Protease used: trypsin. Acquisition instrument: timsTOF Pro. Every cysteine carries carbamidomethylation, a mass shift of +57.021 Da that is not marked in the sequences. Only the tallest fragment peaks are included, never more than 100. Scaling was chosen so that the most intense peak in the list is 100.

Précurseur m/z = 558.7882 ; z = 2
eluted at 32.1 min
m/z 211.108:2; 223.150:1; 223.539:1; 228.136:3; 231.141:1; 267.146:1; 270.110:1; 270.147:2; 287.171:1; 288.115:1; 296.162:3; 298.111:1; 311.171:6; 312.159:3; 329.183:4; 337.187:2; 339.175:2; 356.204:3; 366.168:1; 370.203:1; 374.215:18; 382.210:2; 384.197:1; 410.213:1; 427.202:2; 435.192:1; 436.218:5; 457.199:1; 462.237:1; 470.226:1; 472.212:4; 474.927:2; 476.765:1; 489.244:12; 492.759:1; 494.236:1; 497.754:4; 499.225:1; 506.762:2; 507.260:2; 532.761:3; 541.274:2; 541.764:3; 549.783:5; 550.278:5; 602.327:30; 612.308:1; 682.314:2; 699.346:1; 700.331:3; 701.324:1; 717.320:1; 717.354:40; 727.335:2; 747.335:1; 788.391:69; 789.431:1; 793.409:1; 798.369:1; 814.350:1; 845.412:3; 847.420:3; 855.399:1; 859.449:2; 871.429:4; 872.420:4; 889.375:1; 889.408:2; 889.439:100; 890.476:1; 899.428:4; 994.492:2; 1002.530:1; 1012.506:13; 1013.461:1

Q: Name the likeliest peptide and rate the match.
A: NLTADLDQAR (0.99)

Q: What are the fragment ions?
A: y8 (889.439), y7 (788.391), y6 (717.354), y5 (602.327), y3 (374.215), y4 (489.244), b3-H2O (311.171), y8-H2O 2+ (436.218), parent-NH3 2+ (550.278), parent-H2O 2+ (549.783), b3 (329.183), y8-NH3 (872.420), y4-NH3 (472.212), b3-NH3 (312.159), y6-NH3 (700.331), b2 (228.136), y3-H2O (356.204), b2-NH3 (211.108), b4-H2O (382.210), y9 (1002.530), y9-H2O 2+ (492.759), y6-H2O (699.346)

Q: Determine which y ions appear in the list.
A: y3, y4, y5, y6, y7, y8 and y9.

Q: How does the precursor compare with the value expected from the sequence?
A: That is an error of +4.2 ppm, since the calculated m/z is 558.7858.